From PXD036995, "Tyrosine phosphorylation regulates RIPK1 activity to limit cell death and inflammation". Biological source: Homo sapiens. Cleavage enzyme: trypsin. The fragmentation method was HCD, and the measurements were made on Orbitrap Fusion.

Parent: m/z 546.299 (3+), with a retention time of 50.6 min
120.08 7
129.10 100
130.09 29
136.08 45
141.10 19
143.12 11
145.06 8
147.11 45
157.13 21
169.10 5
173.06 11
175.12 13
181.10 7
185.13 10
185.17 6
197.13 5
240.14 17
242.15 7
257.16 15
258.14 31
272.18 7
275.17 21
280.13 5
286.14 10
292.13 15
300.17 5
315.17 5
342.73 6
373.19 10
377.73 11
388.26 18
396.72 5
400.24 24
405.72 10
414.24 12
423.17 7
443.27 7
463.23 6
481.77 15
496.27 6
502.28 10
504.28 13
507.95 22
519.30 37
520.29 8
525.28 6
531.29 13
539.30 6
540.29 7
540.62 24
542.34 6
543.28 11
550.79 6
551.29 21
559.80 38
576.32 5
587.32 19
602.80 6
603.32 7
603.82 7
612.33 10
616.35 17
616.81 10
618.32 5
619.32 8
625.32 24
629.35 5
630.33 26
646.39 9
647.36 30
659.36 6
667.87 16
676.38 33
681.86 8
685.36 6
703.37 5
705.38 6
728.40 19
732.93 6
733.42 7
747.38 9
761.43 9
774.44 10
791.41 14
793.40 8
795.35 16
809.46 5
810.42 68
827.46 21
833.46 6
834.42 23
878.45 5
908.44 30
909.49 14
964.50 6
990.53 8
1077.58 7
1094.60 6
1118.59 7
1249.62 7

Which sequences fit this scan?
1. DGLKEK(cam)VYQMLQK, 0.90

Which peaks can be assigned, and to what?
y1-H2O = 129.10 | y1-NH3 = 130.09 | Imm-Y = 136.08 | a2 = 145.06 | y1 = 147.11 | b2 = 173.06 | internal LQ = 242.15 | y2-H2O = 257.16 | a3 = 258.14 | y2 = 275.17 | b3 = 286.14 | internal YQ = 292.13 | internal QML = 373.19 | y3 = 388.26 | y6^2 = 405.72 | b4 = 414.24 | internal YQM = 423.17 | internal KEK(cam) = 443.27 | y4-NH3 = 502.28 | y12^3 = 507.95 | y4 = 519.30 | y8-NH3^2 = 539.30 | precursor-H2O^3 = 540.29 | precursor-NH3^3 = 540.62 | internal KEK(cam)V = 542.34 | b5 = 543.28 | b9-H2O^2 = 550.79 | b9-NH3^2 = 551.29 | b9^2 = 559.80 | y9-H2O^2 = 603.32 | y9-NH3^2 = 603.82 | y9^2 = 612.33 | b10-NH3^2 = 616.81 | b10^2 = 625.32 | y5-NH3 = 630.33 | y5 = 647.36 | y10-NH3^2 = 667.87 | y10^2 = 676.38 | b11^2 = 681.86 | b6 = 728.40 | y11^2 = 732.93 | y12^2 = 761.43 | y6-NH3 = 793.40 | b7-H2O = 809.46 | y6 = 810.42 | b7 = 827.46 | y7 = 909.49 | b8 = 990.53 | y8-NH3 = 1077.58 | y8 = 1094.60 | b9 = 1118.59 | b10 = 1249.62